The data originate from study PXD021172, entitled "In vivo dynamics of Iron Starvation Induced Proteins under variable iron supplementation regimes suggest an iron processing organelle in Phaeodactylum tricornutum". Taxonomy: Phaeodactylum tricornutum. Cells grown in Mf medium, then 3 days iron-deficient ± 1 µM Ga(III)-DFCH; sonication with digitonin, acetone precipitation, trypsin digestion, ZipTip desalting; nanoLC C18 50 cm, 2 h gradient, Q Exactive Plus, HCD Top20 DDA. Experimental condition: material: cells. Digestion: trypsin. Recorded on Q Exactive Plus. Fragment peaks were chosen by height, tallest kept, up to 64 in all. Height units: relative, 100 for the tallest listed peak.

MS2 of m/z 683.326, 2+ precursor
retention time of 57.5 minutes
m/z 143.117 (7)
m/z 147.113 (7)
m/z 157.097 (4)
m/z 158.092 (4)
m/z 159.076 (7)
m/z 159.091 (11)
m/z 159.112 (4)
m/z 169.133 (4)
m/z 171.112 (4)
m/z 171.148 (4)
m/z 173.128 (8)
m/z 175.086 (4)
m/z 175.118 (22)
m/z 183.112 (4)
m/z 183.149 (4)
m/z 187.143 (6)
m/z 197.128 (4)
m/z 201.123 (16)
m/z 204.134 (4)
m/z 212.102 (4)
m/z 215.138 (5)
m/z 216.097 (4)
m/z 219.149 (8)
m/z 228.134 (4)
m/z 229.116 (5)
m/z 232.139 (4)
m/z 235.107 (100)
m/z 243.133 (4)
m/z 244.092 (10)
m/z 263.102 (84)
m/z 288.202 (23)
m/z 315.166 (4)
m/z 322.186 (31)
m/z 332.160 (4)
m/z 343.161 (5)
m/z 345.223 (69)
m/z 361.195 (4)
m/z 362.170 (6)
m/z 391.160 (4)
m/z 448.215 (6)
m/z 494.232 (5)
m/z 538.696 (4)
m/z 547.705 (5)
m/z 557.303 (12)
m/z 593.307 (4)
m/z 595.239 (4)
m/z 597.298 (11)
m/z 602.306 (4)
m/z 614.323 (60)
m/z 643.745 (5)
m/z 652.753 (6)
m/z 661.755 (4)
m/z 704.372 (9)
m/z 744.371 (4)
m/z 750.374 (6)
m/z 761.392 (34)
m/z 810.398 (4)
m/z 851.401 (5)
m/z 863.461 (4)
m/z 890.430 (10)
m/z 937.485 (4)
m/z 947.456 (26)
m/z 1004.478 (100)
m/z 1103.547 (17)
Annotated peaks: 175.118 is y1 +R | 288.202 is y2 +L | 614.323 is y5 +PGD[Carbamidomethyl] | 761.392 is y6 +F | 890.430 is y7 +E | 947.456 is y8 +G | 1004.478 is y9 +G | 1103.547 is y10 +V | 263.102 is b2 +DF | 362.170 is b3 +V | 158.092 is y1-NH3 | 597.298 is y5-NH3 | 744.371 is y6-NH3 | 494.232 is y9-NH3^2 | 235.107 is a2 | 157.097 is internal VG | 244.092 is internal GGE | 343.161 is internal GD[Carbamidomethyl]L | 391.160 is internal GGEF
Top candidate: DFVGGEFPGD[Carbamidomethyl]LR
Match probability: 0.70
Close rivals: none close